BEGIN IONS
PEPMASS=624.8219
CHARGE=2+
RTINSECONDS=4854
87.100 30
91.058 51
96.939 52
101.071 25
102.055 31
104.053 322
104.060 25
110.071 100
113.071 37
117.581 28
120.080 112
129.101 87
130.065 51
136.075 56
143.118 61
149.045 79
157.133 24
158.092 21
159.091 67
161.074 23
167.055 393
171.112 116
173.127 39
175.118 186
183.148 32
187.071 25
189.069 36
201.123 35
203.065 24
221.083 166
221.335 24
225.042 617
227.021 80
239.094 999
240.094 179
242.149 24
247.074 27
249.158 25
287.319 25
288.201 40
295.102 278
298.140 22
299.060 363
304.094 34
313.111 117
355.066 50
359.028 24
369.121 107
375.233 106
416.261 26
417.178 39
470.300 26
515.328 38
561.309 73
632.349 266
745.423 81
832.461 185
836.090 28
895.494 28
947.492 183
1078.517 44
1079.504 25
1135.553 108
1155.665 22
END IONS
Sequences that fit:
1. LGMDSIAWSLR | 99%
Mods: none
Error: -3.2 ppm
Explained intensity: 29%
Protein match: Methyltransferase type 11 domain-containing protein (NITMOv2_3505, A0A0K2GH13)
Order not fixed by the main ion series: none
Ion assignments: {"y1+": 175.118, "y2+": 288.201, "y3+": 375.233, "y4+": 561.309, "y5+": 632.349, "y6+": 745.423, "y7+": 832.461, "y8+": 947.492, "y9+": 1078.517, "y10+": 1135.553, "b2+": 171.112, "b4+": 417.178, "y1-NH3+": 158.092, "a2+": 143.118, "internal-GMD": 304.094, "Imm-M": 104.053, "Imm-W": 159.091}

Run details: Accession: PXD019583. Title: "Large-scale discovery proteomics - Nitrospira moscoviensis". The sample is from Nitrospira moscoviensis. The sample: run type: fraction series; strain: M-1; genome: NZ_CP011801.1; material: cells; medium: NOB mineral salts medium with nitrite; setting: membrane bioreactor, steady state; extract: soluble protein fraction, high pH reversed-phase fractionated; fraction: high pH fraction 8. The proteins were cleaved with trypsin. Spectra were acquired on Q Exactive.